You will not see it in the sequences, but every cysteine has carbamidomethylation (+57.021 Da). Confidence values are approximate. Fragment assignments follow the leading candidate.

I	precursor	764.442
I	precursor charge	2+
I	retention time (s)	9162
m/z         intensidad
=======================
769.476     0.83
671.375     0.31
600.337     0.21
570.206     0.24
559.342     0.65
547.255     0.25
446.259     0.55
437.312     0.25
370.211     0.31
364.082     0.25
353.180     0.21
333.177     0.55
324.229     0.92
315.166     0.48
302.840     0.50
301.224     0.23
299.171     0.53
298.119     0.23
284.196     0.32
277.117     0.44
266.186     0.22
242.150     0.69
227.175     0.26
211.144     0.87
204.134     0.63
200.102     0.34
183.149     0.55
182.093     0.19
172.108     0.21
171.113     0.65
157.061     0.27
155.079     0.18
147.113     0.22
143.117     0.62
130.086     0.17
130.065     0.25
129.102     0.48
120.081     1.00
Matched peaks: 147.113 y1 +K, 204.134 y2 +G, 333.177 y3 +E, 446.259 y4 +I, 559.342 y5 +L, 769.476 y7 +PI, 171.113 b2 +LG, 284.196 b3 +I, 129.102 y1-H2O, 130.086 y1-NH3, 315.166 y3-H2O, 266.186 b3-H2O, 143.117 a2, 172.108 internal QA-CO, 183.149 internal PI-CO, 200.102 internal QA, 211.144 internal PI, 227.175 internal IL, 242.150 internal IQ, 277.117 internal FE, 299.171 internal GIQ, 324.229 internal PIL, 437.312 internal PILI, 120.081 immonium F
Interpretation: LGIQAFEPILIEGK
Posterior probability: 99%
Close rivals: none
Calculated mass: 1526.8708 Da | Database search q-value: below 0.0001 | Protein match: DNA-directed RNA polymerase subunit beta' (rpoC, B4EYU8) | Residues: 432-445 | Precursor neutral mass: 1526.869 Da | Stretches of unproven order: L1-G2, Q4-E7, P8-I9

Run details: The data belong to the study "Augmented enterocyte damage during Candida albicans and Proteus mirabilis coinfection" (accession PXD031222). Organisms in this study: Candida albicans and Proteus mirabilis HI4320. The peptides come from proteins digested with trypsin. Spectra from Q Exactive HF.